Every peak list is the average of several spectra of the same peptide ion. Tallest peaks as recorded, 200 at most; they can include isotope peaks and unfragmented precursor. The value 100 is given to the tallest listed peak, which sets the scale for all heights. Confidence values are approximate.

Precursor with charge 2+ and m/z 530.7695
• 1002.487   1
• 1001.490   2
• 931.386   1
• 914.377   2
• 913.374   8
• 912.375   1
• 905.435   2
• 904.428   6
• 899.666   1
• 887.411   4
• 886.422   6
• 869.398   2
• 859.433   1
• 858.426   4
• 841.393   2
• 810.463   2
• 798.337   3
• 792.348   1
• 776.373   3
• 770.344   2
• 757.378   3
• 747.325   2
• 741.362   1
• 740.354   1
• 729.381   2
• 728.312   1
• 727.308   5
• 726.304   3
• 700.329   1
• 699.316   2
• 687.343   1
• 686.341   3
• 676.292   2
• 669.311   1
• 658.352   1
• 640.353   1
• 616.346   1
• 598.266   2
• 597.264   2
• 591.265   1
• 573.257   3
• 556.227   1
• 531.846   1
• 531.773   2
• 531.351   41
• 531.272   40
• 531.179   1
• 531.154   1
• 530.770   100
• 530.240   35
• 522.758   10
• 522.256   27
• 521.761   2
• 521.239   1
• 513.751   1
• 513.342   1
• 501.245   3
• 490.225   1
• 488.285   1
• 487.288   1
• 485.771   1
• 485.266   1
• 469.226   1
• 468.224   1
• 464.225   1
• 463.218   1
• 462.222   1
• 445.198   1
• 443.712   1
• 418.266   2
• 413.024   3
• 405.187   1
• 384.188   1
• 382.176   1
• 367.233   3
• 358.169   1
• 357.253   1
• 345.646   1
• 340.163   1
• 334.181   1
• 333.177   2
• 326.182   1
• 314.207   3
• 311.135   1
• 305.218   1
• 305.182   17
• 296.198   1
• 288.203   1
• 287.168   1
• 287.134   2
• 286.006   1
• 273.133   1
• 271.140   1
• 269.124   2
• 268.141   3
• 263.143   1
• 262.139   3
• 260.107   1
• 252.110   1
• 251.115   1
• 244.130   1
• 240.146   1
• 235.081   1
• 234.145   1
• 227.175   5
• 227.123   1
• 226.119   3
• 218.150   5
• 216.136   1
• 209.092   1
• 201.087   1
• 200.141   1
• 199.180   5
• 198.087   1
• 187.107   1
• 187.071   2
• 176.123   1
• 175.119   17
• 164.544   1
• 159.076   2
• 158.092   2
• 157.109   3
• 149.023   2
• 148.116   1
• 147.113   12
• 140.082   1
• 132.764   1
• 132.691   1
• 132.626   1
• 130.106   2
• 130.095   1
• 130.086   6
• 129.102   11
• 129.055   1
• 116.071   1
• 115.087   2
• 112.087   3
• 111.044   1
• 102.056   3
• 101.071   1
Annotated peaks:
| m/z | ion |
|---|---|
| 530.77 | prec(2+) |
| 531.27 | prec(2+) isotope |
| 530.24 | int. QC(+57.02)QL |
| 522.26 | prec-17(2+) |
| 175.12 | y1 |
| 522.76 | prec-17(2+) isotope |
| 886.42 | b7 |
| 904.43 | y7 |
| 858.43 | a7 |
| 887.41 | y7-17 |
| 157.11 | y1-18 |
| 112.09 | immonium R-17 |
| 757.38 | b6 |
| 102.06 | immonium E |
| 776.37 | y6 |
| 573.26 | b4 |
| 268.14 | b2-17 |
| 686.34 | b5 |
| 158.09 | y1-17 |
| 531.77 | prec(2+) 2nd isotope |
| 729.38 | a6 |
| 869.40 | b7-17 |
| 521.76 | prec-18(2+) |
| 287.13 | b4(2+) |
| 905.44 | y7 isotope |
| 859.43 | a7 isotope |
| 658.35 | a5 |
| 488.29 | y4 |
| 443.71 | b7(2+) |
| 358.17 | y3-17 |
| 687.34 | b5 isotope |
| 740.35 | b6-17 |
| 101.07 | immonium Q |
| 616.35 | y5 |
| 445.20 | b3 |
| 669.31 | b5-17 |
| 556.23 | b4-17 |
| 741.36 | b6-17 isotope |
| 176.12 | y1 isotope |
Ranking:
- RQC(+57.02)QLAER (0.99)
Theoretical neutral mass: 1059.5244 Da; Share of listed intensity explained: 58%; Protein: Porphobilinogen deaminase (hemC, P06983); Protein positions: 132-139; Taxon: Escherichia coli; Order not fixed by the main ion series: none

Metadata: Sample organism: Escherichia coli. The fragments were produced by HCD.